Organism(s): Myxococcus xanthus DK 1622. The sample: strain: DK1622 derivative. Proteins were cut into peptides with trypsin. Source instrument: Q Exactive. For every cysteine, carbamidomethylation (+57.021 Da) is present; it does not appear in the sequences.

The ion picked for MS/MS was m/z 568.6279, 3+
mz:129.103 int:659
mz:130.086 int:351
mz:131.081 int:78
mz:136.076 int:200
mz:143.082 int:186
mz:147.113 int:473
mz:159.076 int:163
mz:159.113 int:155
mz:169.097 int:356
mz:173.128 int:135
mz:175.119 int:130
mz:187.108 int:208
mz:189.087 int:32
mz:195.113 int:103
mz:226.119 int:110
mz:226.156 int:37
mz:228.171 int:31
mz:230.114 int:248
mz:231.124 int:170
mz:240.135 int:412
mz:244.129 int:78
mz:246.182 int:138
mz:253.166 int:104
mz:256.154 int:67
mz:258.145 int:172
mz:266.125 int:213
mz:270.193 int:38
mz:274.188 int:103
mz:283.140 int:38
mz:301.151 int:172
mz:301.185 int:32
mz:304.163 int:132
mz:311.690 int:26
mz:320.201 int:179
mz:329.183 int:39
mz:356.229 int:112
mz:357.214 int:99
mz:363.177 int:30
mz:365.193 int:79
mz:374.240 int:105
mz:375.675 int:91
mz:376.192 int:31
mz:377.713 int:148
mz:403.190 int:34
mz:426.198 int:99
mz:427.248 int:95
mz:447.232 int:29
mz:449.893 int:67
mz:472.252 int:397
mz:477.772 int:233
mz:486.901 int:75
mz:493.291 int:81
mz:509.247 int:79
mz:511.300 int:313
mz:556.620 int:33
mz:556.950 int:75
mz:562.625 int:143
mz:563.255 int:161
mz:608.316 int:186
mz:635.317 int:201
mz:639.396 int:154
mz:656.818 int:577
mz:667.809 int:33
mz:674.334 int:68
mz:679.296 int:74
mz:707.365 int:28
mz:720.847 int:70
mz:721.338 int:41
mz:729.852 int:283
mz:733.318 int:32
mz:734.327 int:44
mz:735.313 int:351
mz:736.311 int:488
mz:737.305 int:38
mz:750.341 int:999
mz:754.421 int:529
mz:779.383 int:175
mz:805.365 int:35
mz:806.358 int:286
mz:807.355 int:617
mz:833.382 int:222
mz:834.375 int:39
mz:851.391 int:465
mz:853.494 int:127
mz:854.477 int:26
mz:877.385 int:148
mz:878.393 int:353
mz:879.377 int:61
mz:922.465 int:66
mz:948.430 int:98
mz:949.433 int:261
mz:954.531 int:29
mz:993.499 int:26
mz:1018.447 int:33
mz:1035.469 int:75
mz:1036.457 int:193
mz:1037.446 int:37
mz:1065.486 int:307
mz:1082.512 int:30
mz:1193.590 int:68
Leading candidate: LRSDYDTVDKHQVK
Probability: 0.99
Other contenders: -
Modified residues: none | Molecular formula: C73H118N22O25 | Precursor mass error: -1.2 ppm | Intensity explained: 55% | Bond coverage: 12 of 13 | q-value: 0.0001 | Source protein: Lipoprotein (MXAN_6521, Q1CY79) | Residues: 25-38 | Protein's organism: Myxococcus xanthus | Order not shown by the fragments: L1-R2
Fragment matches:
147.11: y1 +K
246.18: y2 +V
374.24: y3 +Q
511.30: y4 +H
256.15: y4++
639.40: y5 +K
320.20: y5++
754.42: y6 +D
377.71: y6++
853.49: y7 +V
427.25: y7++
954.53: y8 +T
477.77: y8++
674.33: y11++ +DYD
449.89: y11+++
270.19: b2 +LR
472.25: b4 +SD
635.32: b5 +Y
750.34: b6 +D
375.68: b6++
851.39: b7 +T
426.20: b7++
1065.49: b9 +VD
1193.59: b10 +K
729.85: b12++ +HQ
779.38: b13++ +V
129.10: y1-H2O
130.09: y1-NH3
228.17: y2-H2O
356.23: y3-H2O
357.21: y3-NH3
493.29: y4-H2O
311.69: y5-NH3++
253.17: b2-NH3
733.32: b6-NH3
833.38: b7-H2O
656.82: b11-H2O++
720.85: b12-H2O++
721.34: b12-NH3++
562.63: p-H2O+++
244.13: internal DK
266.13: internal HQ
365.19: internal HQV
509.25: internal DKHQ
136.08: imm(Y)
Likely interfering peptide: VSAAAGDCEVR (2+, m/z 567.76): y1 175.12, b2 187.11, b3 258.15, y2 274.19, b4 329.18, y6 735.31, y8 877.39